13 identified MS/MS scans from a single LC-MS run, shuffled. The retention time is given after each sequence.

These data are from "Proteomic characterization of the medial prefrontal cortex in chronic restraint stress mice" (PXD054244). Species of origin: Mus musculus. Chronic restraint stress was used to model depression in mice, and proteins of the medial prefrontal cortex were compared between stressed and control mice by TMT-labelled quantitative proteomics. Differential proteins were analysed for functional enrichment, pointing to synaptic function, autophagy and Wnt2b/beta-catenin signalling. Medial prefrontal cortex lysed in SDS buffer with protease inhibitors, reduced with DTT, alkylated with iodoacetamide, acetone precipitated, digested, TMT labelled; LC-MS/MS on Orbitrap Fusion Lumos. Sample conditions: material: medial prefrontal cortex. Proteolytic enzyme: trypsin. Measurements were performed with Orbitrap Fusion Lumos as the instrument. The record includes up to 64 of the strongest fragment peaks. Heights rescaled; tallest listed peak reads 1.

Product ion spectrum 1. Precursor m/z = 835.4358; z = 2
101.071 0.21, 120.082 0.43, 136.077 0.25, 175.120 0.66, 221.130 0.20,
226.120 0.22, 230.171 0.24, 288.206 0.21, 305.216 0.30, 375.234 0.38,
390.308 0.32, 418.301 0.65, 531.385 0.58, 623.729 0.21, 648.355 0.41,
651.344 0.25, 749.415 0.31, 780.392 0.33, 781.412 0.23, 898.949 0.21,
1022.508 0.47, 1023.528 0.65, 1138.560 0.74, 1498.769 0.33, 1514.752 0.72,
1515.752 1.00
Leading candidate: [TMTpro]-LDDIEEFESIR, probability 99%
Fragment assignments:
- 120.082: imm. F
- 175.120: y1
- 288.206: y2
- 305.216: cleaved tag
- 375.234: y3
- 390.308: a1
- 418.301: b1
- 648.355: b3
- 651.344: y5
- 780.392: y6
- 1022.508: y8
Eluted at 50.4 min

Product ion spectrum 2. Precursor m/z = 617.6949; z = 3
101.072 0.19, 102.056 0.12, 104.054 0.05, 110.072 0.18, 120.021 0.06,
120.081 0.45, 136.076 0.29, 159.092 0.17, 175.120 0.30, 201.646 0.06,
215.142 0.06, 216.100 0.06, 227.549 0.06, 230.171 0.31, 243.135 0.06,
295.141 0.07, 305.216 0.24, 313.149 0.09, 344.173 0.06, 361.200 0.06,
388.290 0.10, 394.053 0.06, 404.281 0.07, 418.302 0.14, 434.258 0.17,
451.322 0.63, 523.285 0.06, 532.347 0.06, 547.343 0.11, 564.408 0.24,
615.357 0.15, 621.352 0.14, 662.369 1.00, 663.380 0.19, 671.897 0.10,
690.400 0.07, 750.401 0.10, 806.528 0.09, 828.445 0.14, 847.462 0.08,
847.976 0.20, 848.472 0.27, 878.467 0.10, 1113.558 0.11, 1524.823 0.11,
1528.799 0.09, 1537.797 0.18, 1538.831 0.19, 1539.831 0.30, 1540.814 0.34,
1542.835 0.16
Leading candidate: [TMTpro]-ELDPSQALEIK[TMTpro], probability 90%
Fragment assignments:
- 101.072: imm. Q
- 102.056: imm. E
- 295.141: PSQ-H2O internal
- 305.216: cleaved tag
- 313.149: PSQ internal
- 434.258: b1
- 451.322: y1
- 547.343: b2
- 564.408: y2
- 662.369: b3
- 806.528: y4
- 828.445: b5-H2O
Eluted at 43.8 min

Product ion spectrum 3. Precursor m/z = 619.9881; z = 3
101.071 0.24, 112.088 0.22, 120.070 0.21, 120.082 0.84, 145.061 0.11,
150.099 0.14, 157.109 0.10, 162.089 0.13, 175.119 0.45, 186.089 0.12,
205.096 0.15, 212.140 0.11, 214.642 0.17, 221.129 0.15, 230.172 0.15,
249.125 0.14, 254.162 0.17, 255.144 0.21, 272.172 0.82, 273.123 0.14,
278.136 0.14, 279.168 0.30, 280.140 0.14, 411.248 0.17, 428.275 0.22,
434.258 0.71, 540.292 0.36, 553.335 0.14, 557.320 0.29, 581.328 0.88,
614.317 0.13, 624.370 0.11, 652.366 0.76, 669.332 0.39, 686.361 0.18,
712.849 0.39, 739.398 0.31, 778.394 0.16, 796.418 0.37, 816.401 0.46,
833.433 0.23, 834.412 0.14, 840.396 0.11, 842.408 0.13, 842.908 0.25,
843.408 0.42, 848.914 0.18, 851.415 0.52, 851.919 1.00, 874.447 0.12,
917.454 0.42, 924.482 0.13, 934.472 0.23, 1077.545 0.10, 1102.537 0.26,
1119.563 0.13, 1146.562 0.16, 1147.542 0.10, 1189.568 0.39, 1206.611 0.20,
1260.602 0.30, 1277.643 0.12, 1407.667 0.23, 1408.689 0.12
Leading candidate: [TMTpro]-EFASGQTFEERPR, probability 99%
Fragment assignments:
- 101.071: imm. Q
- 112.088: imm. R-NH3
- 120.082: imm. F
- 145.061: SG internal
- 157.109: y1-H2O
- 175.119: y1
- 186.089: GQ internal
- 214.642: y3(2+)
- 221.129: TF-CO internal
- 249.125: TF internal
- 254.162: y2-H2O
- 255.144: y2-NH3
- 272.172: y2
- 273.123: SGQ internal
- 411.248: y3-NH3
- 428.275: y3
- 434.258: b1
- 540.292: y4-NH3
- 553.335: a2
- 557.320: y4
- 581.328: b2
- 614.317: p-NH3(3+)
- 624.370: a3
- 652.366: b3
- 669.332: y5-NH3
- 686.361: y5
- 712.849: y12(2+)
- 739.398: b4
- 796.418: b5
- 816.401: y6-NH3
- 833.433: y6
- 842.408: b12(2+)
- 842.908: b12(2+) iso1
- 843.408: b12(2+) iso2
- 917.454: y7-NH3
- 924.482: b6
- 934.472: y7
- 1102.537: y9-NH3
- 1119.563: y9
- 1189.568: y10-NH3
- 1260.602: y11-NH3
- 1277.643: y11
- 1407.667: y12-NH3
Eluted at 27.9 min

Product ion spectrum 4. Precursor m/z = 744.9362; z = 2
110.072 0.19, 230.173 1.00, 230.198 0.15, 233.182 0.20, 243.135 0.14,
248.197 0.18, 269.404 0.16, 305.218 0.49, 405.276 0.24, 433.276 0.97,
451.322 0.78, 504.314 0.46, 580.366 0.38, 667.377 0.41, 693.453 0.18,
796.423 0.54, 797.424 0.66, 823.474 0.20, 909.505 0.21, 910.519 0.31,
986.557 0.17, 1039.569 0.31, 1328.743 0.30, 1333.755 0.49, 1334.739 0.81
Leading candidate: [TMTpro]-QAYEIEK[TMTpro], probability 99%
Fragment assignments:
- 243.135: EI internal
- 305.218: cleaved tag
- 405.276: a1
- 433.276: b1
- 451.322: y1
- 504.314: b2
- 580.366: y2
- 667.377: b3
- 693.453: y3
- 796.423: b4
- 909.505: b5
- 1039.569: y6-NH3
Eluted at 30.7 min

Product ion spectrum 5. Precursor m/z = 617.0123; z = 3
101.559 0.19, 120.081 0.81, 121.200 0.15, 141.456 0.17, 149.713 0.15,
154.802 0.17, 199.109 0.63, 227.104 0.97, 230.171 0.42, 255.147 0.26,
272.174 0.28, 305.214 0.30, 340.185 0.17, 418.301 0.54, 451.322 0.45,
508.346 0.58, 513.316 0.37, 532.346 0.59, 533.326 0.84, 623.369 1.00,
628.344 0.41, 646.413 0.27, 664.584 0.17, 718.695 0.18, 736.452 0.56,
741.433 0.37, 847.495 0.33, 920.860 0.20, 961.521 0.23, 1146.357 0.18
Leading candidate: [TMTpro]-LDLSNNFLDQLPR, probability 99%
Fragment assignments:
- 120.081: imm. F
- 255.147: y2-NH3
- 272.174: y2
- 305.214: cleaved tag
- 418.301: b1
- 513.316: y4
- 533.326: b2
- 628.344: y5
- 646.413: b3
- 741.433: y6
- 847.495: b5
- 961.521: b6
Eluted at 54.9 min

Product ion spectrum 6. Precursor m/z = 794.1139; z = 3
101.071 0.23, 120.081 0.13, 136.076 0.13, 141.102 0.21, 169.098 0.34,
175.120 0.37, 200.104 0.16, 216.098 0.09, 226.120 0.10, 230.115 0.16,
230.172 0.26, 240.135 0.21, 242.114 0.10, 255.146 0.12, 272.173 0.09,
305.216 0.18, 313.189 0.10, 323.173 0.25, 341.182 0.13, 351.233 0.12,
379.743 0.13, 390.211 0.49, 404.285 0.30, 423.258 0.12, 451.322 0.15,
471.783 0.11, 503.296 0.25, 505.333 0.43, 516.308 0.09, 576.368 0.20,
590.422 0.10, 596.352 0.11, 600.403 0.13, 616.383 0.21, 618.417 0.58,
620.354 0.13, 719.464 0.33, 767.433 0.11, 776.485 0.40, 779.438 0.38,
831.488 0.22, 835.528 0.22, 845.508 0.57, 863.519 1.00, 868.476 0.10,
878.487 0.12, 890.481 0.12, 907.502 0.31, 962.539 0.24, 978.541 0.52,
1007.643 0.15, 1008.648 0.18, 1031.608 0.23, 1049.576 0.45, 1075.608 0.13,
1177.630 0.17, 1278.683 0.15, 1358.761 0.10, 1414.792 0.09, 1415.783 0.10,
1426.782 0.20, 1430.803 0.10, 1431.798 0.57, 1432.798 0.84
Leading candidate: [TMTpro]-VTITGSPAATQAAQYLISQR, probability 99%
Fragment assignments:
- 101.071: imm. Q
- 136.076: imm. Y
- 141.102: PA-CO internal
- 169.098: PA internal
- 175.120: y1
- 200.104: QA internal
- 216.098: SQ internal
- 230.115: TQ internal
- 240.135: PAA internal
- 242.114: GSP internal
- 305.216: cleaved tag
- 341.182: PAAT internal
- 390.211: y3
- 404.285: b1
- 503.296: y4
- 505.333: b2
- 590.422: a3
- 600.403: b3-H2O
- 616.383: y5
- 618.417: b3
- 719.464: b4
- 776.485: b5
- 779.438: y6
- 835.528: a6
- 845.508: b6-H2O
- 863.519: b6
- 890.481: y7-NH3
- 907.502: y7
- 978.541: y8
- 1031.608: b8
- 1049.576: y9
- 1177.630: y10
- 1278.683: y11
Eluted at 48.0 min

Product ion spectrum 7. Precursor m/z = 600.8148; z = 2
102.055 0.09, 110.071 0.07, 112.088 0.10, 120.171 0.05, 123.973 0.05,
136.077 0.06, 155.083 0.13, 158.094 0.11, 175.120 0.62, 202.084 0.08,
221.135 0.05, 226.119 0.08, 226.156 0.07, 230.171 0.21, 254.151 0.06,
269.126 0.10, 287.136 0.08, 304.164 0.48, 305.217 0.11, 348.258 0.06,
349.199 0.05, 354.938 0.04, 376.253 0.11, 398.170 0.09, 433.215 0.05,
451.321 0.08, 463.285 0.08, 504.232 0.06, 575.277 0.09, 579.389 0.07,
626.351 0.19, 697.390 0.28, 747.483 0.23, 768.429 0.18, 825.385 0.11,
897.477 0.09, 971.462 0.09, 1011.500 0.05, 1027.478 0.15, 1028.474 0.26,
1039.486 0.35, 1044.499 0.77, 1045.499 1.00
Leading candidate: [TMTpro]-ASYAAEER, probability 99%
Fragment assignments:
- 102.055: imm. E
- 112.088: imm. R-NH3
- 136.077: imm. Y
- 158.094: y1-NH3
- 175.120: y1
- 287.136: y2-NH3
- 304.164: y2
- 305.217: cleaved tag
- 348.258: a1
- 376.253: b1
- 433.215: y3
- 463.285: b2
- 575.277: y5
- 626.351: b3
- 697.390: b4
- 768.429: b5
- 825.385: y7
- 897.477: b6
Eluted at 21.2 min

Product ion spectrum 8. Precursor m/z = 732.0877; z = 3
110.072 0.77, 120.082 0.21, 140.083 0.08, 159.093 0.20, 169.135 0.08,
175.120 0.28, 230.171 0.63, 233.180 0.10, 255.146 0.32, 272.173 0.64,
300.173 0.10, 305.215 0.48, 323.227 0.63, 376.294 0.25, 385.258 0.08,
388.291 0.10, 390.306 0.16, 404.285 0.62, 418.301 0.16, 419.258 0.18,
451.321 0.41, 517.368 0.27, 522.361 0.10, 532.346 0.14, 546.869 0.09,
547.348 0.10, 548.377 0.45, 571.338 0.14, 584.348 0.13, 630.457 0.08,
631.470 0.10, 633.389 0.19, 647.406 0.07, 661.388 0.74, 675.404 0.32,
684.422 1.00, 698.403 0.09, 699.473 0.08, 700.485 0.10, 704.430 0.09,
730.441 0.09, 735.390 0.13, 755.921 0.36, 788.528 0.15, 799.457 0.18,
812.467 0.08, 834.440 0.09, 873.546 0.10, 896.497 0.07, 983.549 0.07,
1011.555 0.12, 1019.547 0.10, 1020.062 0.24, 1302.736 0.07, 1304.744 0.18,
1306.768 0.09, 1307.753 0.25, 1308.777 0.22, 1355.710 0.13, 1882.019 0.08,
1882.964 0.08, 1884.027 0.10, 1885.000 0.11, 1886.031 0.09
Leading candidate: [TMTpro]-VSEDK[TMTpro]VEDIWIPR, probability 99%
Fragment assignments:
- 159.093: imm. W
- 175.120: y1
- 255.146: y2-NH3
- 272.173: y2
- 305.215: cleaved tag
- 376.294: a1
- 385.258: y3
- 404.285: b1
- 571.338: y4
- 584.348: b5(2+)
- 647.406: DK[TMTpro]V internal
- 684.422: y5
- 698.403: b7(2+)
- 730.441: y9(2+)
- 735.390: b4
- 755.921: b8(2+)
- 799.457: y6
- 812.467: b9(2+)
- 896.497: b10-H2O(2+)
Eluted at 44.1 min

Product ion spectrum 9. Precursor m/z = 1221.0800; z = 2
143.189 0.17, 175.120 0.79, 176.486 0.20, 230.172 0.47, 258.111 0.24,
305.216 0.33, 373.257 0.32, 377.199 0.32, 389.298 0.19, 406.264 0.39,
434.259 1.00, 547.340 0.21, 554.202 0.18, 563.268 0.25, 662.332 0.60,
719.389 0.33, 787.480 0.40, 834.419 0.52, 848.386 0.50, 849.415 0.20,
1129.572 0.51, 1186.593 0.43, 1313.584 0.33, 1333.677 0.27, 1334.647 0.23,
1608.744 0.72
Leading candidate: [TMTpro]-ELGDDC[Carbamidomethyl]NFGPALGEVGEAMR, probability 99%
Fragment assignments:
- 175.120: y1
- 258.111: GEA internal
- 305.216: cleaved tag
- 377.199: y3
- 406.264: a1
- 434.259: b1
- 547.340: b2
- 563.268: y5
- 662.332: y6
- 719.389: b4
- 834.419: b5
- 848.386: y8
- 1129.572: y11
- 1186.593: y12
- 1333.677: y13
Eluted at 49.3 min

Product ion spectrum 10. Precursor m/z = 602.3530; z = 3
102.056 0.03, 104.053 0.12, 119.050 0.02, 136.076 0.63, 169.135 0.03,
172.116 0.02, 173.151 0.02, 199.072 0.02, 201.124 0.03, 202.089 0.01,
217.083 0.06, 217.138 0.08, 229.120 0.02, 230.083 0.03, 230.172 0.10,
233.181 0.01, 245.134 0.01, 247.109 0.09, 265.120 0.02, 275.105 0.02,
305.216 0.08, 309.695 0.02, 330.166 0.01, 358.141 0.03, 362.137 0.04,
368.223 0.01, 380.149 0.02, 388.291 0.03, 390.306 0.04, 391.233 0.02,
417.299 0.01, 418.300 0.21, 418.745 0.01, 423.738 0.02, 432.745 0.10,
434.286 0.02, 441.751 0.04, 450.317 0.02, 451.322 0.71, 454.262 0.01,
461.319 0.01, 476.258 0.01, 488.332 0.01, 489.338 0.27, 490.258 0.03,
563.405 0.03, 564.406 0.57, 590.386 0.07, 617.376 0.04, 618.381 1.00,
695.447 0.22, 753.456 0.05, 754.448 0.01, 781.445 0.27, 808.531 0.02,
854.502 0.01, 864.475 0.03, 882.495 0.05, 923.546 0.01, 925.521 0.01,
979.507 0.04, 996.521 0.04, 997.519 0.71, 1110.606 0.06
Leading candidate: [TMTpro]-LAEYTDLMLK[TMTpro], probability 99%
Fragment assignments:
- 102.056: imm. E
- 104.053: imm. M
- 136.076: imm. Y
- 199.072: TD-H2O internal
- 201.124: DL-CO internal
- 217.083: TD internal
- 217.138: LM-CO internal
- 229.120: DL internal
- 245.134: LM internal
- 247.109: YT-H2O internal
- 265.120: YT internal
- 305.216: cleaved tag
- 330.166: TDL internal
- 362.137: YTD-H2O internal
- 380.149: YTD internal
- 390.306: a1
- 418.300: b1
- 451.322: y1
- 489.338: b2
- 564.406: y2
- 590.386: a3
- 618.381: b3
- 695.447: y3
- 781.445: b4
- 808.531: y4
- 854.502: a5
- 864.475: b5-H2O
- 882.495: b5
- 979.507: b6-H2O
- 997.519: b6
- 1110.606: b7
Eluted at 52.7 min

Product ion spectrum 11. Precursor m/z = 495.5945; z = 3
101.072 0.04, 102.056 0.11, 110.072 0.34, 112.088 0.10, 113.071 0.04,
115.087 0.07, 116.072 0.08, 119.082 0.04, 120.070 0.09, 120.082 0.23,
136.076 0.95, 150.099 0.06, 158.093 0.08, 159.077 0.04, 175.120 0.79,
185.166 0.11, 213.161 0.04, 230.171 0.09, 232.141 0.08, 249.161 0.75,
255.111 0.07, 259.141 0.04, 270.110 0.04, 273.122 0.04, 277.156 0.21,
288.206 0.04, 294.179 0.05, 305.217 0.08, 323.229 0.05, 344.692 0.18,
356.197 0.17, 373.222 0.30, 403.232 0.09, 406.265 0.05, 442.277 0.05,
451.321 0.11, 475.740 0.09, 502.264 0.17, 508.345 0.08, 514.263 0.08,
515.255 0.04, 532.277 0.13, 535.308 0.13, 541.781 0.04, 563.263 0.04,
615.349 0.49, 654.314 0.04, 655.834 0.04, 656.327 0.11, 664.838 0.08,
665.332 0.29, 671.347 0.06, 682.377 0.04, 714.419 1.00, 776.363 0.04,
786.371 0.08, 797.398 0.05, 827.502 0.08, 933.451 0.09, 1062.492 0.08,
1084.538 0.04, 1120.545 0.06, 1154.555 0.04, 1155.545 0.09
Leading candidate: [TMTpro]-TEFDRELDR, probability 99%
Fragment assignments:
- 102.056: imm. E
- 112.088: imm. R-NH3
- 120.082: imm. F
- 158.093: y1-NH3
- 175.120: y1
- 273.122: y2-NH3
- 305.217: cleaved tag
- 344.692: y5(2+)
- 403.232: y3
- 406.265: b1
- 475.740: y7(2+)
- 514.263: y4-H2O
- 515.255: y4-NH3
- 532.277: y4
- 535.308: b2
- 541.781: b6(2+)
- 655.834: b8(2+)
- 671.347: y5-NH3
- 682.377: b3
- 786.371: y6-NH3
- 797.398: b4
- 933.451: y7-NH3
- 1062.492: y8-NH3
Eluted at 27.7 min

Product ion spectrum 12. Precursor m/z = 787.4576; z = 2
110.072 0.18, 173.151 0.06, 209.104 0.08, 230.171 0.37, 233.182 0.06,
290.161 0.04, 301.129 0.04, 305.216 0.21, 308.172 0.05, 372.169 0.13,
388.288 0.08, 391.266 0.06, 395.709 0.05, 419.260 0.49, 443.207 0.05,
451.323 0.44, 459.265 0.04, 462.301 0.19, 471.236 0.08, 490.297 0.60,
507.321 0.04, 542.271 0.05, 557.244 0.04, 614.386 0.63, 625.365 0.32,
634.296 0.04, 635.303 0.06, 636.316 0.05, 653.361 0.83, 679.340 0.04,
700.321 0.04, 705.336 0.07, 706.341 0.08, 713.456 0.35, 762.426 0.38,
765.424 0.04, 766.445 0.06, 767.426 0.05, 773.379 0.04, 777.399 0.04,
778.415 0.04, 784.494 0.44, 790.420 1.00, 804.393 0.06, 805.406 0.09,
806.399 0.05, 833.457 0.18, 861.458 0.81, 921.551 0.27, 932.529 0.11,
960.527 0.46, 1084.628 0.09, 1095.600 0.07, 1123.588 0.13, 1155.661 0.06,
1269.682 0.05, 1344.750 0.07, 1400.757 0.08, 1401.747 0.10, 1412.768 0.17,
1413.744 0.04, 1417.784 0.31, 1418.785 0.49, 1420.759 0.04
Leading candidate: [TMTpro]-NAYHAVYK[TMTpro], probability 99%
Fragment assignments:
- 110.072: imm. H
- 209.104: HA internal
- 301.129: YH internal
- 305.216: cleaved tag
- 308.172: HAV internal
- 372.169: AYH internal
- 391.266: a1
- 419.260: b1
- 443.207: AYHA internal
- 451.323: y1
- 462.301: a2
- 471.236: YHAV internal
- 490.297: b2
- 614.386: y2
- 625.365: a3
- 653.361: b3
- 713.456: y3
- 762.426: a4
- 784.494: y4
- 790.420: b4
- 833.457: a5
- 861.458: b5
- 921.551: y5
- 932.529: a6
- 960.527: b6
- 1095.600: a7
- 1123.588: b7
- 1155.661: y7
Eluted at 24.1 min

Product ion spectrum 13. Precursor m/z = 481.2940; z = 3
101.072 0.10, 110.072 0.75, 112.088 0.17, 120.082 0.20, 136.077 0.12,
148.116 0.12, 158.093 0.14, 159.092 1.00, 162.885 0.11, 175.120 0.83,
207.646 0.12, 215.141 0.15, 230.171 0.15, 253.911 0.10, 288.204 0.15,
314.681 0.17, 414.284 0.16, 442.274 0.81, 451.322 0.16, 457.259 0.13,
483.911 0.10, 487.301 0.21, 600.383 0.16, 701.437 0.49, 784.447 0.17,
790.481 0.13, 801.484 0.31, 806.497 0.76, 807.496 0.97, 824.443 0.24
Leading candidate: [TMTpro]-HWITIIQAR, probability 99%
Fragment assignments:
- 101.072: imm. Q
- 110.072: imm. H
- 112.088: imm. R-NH3
- 158.093: y1-NH3
- 159.092: imm. W
- 175.120: y1
- 215.141: IT internal
- 314.681: b2(2+)
- 414.284: a1
- 442.274: b1
- 487.301: y4
- 600.383: y5
- 701.437: y6
Eluted at 39.2 min